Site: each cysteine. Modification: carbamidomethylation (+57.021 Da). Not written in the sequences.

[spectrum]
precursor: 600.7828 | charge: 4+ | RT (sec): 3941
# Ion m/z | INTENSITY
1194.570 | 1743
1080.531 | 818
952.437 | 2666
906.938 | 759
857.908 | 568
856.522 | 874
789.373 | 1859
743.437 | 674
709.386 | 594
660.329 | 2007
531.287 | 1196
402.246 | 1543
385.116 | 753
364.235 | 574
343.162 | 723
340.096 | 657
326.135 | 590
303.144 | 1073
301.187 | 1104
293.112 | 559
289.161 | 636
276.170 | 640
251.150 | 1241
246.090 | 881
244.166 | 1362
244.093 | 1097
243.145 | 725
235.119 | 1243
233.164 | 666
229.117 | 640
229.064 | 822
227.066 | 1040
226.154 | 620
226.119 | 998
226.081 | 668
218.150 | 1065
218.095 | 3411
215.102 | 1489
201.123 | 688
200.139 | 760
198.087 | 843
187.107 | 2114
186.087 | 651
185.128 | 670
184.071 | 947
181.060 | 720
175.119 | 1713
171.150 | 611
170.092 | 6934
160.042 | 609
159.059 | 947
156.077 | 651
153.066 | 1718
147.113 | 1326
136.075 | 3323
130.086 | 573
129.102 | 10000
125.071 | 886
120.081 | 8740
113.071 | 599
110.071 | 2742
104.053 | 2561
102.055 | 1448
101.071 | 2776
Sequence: NMQDVVEDFKNKYEEEINR
Confidence: firm, 99%
Next best: n/a
Mods: none
Elemental formula: C102H158N28O37S
Calculated mass: 2399.1063 Da
Error: -1.8 ppm
Intensity explained: 41%
Backbone bonds with an ion: 11 of 18
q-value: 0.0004
Source protein: Keratin, type II cytoskeletal 7 (Krt7, Q9DCV7)
Organism: Mus musculus
Annotation:
m/z 175.119: y1
m/z 289.161: y2
m/z 402.246: y3
m/z 531.287: y4
m/z 660.329: y5
m/z 789.373: y6
m/z 952.437: y7
m/z 1080.531: y8
m/z 1194.570: y9
m/z 906.938: y14++
m/z 246.090: b2
m/z 229.064: b2-NH3
m/z 218.095: a2
m/z 343.162: int(QDV)
m/z 101.071: Imm-Q
m/z 102.055: Imm-E
m/z 104.053: Imm-M
m/z 120.081: Imm-F
m/z 136.075: Imm-Y

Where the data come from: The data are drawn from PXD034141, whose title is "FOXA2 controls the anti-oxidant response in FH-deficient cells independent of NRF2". Sample species: Mus musculus. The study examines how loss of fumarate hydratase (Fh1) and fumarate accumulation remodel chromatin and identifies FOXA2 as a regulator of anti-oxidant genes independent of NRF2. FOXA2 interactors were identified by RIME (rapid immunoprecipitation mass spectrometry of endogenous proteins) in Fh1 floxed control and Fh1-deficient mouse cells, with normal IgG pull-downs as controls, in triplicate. Recorded for this sample: strain: Fh1-/- clone 1 cell line; material: cells; genotype: Fh1 knockout; time: 48 hours culture; extract: RIME immunoprecipitation, on-bead tryptic digest. Protease for the digest: trypsin. Acquired on Q Exactive HF with HCD.